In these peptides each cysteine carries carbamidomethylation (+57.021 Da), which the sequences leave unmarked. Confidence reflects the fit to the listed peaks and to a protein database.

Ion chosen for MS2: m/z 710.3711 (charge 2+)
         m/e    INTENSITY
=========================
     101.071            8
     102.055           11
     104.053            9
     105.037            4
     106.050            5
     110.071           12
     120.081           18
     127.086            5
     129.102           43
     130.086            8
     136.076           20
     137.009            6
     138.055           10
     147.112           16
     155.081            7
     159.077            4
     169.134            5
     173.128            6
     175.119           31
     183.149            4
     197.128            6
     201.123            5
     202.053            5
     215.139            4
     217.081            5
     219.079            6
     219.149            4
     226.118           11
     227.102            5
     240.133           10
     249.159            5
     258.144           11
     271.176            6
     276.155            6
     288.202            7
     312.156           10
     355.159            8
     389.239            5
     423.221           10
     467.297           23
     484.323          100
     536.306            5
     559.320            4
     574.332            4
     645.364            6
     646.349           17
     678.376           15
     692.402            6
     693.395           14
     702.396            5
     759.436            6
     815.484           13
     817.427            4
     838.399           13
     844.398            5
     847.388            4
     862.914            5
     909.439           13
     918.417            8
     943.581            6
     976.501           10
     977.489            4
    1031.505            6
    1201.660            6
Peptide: AM[Oxidation]EEKLEALLEK, probability 0.99
Precursor mass error: -3.5 ppm | Intensity explained: 28% | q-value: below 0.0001 | Neutral mass: 1418.728 Da | Order taken from the database: A1-M2
Identified fragments: imm E at 102.055; imm M at 104.053; y1-H2O at 129.102; y1-NH3 at 130.086; y1 at 147.112; b2-CH4SO at 155.081; b2 at 219.079; y2-H2O at 258.144; y2 at 276.155; y3 at 389.239; p-CH4SO 2+ at 678.376; y6 at 702.396; y7 at 815.484; b7 at 847.388; b8 at 918.417; y8 at 943.581; b9 at 1031.505; y10 at 1201.660

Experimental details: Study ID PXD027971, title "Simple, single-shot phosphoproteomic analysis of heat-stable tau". Organisms in this study: Macaca mulatta and Rattus norvegicus. The study develops an antibody-free, single-shot LC-MS/MS method to profile phosphorylation across the whole heat-stable tau protein, first in young versus aged rat frontal cortex and then in rhesus macaque prefrontal cortex. Macaques of different ages, young (<18 years) and aged (>18 years), including an aged animal with known low tau phosphorylation, were analysed. Each sample was run as total lysate and after TiO2 phosphopeptide enrichment, using either DTT or TCEP reduction. Sample details: material: dorsolateral prefrontal cortex; time: 19.5 years of age; age group: aged, low tau phosphorylation; extract: heat-stable fraction, total lysate (unenriched). Cleavage enzyme: trypsin. Acquired on Q Exactive.